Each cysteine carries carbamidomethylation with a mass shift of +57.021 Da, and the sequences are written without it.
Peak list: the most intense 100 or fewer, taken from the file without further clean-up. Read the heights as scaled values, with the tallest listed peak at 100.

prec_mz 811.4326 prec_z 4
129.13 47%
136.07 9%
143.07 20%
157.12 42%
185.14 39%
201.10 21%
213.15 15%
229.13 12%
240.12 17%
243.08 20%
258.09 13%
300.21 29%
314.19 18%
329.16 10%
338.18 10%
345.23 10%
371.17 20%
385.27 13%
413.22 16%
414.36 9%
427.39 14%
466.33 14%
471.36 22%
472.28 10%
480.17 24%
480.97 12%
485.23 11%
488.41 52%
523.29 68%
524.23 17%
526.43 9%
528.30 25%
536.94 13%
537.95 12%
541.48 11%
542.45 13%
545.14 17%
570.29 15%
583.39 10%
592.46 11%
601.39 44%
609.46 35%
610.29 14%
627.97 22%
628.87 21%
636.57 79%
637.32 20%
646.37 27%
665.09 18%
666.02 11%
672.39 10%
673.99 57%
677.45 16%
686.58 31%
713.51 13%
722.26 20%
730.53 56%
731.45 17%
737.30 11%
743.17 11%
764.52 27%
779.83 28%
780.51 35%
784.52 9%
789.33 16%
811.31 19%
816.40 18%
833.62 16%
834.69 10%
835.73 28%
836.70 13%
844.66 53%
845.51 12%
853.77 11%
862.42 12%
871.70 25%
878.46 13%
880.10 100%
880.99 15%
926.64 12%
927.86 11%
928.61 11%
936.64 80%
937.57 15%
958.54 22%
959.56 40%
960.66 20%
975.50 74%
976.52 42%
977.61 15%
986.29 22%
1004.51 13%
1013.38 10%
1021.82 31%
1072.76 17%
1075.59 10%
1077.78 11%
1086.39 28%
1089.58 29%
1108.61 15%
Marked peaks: y15++ (880.10) | y16++ (936.64) | y5 (636.57) | y8 (975.50) | y4 (523.29) | y11++ (673.99) | b7 or y12++ (730.53) | y14++ (844.66) | y8++ (488.41) | b12++ (601.39) | y8 isotope (976.52) | y1-H2O (157.12) | b10 (959.56) | y10++ (609.46) | b14++ (686.58) | y18++ (1021.82) | y9 (1089.58) | y19++ (1086.39) | y6 (764.52) | b5 (528.30) | y8-NH3 (958.54) | y17++ (986.29) | b10 isotope (960.66) | y4 isotope (524.23) | b4 (427.39) | y3 (466.33) | b11++ (536.94) | y7 (878.46) | b15++ (743.17) | y2 (338.18) | Y immonium (136.07)
Sequences that fit: {"GLKQTSDTGAIEAVIAEVLEKNPNQLGQYR": "very strong, 99%"}
PTMs: none
Elemental formula: C140H232N40O48
Calculated mass: 3241.6943 Da
Bond coverage: 19 of 29
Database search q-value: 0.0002
Order not fixed by the main ion series: G1-Q4, S6-A10, E17-L19, Y29-R30

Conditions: Species in the dataset: Rhizobium sp. Leaf68 and Sphingomonas sp. Leaf257. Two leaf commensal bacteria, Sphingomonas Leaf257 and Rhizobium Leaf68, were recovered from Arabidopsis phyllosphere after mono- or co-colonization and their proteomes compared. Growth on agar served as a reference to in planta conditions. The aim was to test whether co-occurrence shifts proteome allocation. Proteins were subjected to digestion with trypsin. The mass spectrometer used was Orbitrap Fusion, with HCD as the fragmentation method. Fragment tolerance: 0.5 m/z.